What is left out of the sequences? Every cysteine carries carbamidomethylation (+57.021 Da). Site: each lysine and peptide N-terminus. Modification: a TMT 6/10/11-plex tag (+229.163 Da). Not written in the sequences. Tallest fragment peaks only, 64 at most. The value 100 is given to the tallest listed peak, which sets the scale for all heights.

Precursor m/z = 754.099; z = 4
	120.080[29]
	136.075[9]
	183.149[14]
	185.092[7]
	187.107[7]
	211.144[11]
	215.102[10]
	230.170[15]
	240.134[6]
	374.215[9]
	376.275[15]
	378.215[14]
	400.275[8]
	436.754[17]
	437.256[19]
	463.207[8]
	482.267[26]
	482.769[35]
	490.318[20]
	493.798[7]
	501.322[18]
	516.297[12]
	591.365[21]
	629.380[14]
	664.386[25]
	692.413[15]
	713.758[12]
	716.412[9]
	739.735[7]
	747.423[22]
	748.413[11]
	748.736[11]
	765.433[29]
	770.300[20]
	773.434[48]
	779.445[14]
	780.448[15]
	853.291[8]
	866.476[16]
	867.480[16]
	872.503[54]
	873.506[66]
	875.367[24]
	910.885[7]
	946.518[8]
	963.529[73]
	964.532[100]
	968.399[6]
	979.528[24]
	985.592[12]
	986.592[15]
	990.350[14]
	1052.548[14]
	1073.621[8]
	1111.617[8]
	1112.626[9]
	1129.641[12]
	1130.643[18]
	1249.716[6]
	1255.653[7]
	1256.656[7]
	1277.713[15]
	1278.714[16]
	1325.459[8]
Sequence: AVTYTVDVDAPILTGYDHCDDCQR - 99%
Mods: only the fixed ones
Chemical formula: C125[13C]4H198N33[15N]O45S2
Matched intensity: 22%
Bonds covered: 14 of 23
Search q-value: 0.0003
Protein: Carbon-sulfur lyase-like protein (CTHT_0051380, G0SDD3)
Organism: Chaetomium thermophilum
Measured neutral mass: 3012.367 Da
Matched peaks:
imm. Y	136.075
tag ion	230.170
b2	400.275
y3	463.207
b3	501.322
b4	664.386
y11²⁺	713.758
b5-H2O	747.423
b5	765.433
y12²⁺	770.300
y6	853.291
y14²⁺	875.367
y15²⁺	910.885
y16²⁺	968.399
b7	979.528
y7	990.350
y10	1325.459

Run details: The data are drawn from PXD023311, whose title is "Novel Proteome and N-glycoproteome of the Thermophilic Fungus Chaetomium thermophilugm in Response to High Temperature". The sample analysed here came from Thermochaetoides thermophila. The sample: strain: CGMCC 3.17990; material: mycelium; medium: CCM medium; time: 3 days growth; temperature: 30, 50 and 55 °C mixed in one TMT set; fraction: 7. The protease here was trypsin. Precursors were fragmented using HCD; instrument: Q Exactive Plus.